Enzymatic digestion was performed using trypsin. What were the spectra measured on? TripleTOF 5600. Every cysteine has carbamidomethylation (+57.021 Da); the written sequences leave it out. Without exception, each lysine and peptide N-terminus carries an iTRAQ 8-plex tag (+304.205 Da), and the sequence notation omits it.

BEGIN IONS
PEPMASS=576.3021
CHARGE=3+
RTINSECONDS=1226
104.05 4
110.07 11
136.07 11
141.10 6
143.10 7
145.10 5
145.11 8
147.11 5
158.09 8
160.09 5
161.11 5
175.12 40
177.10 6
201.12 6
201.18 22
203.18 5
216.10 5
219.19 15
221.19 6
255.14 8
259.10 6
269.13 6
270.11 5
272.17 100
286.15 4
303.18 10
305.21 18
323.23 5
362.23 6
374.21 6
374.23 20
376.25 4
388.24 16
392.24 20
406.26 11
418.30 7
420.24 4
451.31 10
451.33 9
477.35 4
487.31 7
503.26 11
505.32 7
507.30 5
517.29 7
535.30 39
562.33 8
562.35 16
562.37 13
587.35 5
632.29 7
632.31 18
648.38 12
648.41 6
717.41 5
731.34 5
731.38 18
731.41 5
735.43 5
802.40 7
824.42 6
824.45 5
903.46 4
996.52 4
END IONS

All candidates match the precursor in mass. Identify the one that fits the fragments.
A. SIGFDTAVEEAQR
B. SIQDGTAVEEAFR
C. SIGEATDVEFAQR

SIGFDTAVEEAQR, option A. Compare the matched b and y ions: 13 for A, 3 for B and 6 for C.

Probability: 0.99
Fragment assignments: 158.09 = y1-NH3, 175.12 = y1, 286.15 = y2-NH3, 303.18 = y2, 305.21 = cleaved tag, 374.21 = y3, 392.24 = b1, 487.31 = b2-H2O, 503.26 = y4, 505.32 = b2, 562.35 = b3, 632.29 = y5, 731.38 = y6, 802.40 = y7, 824.45 = b5, 903.46 = y8, 996.52 = b7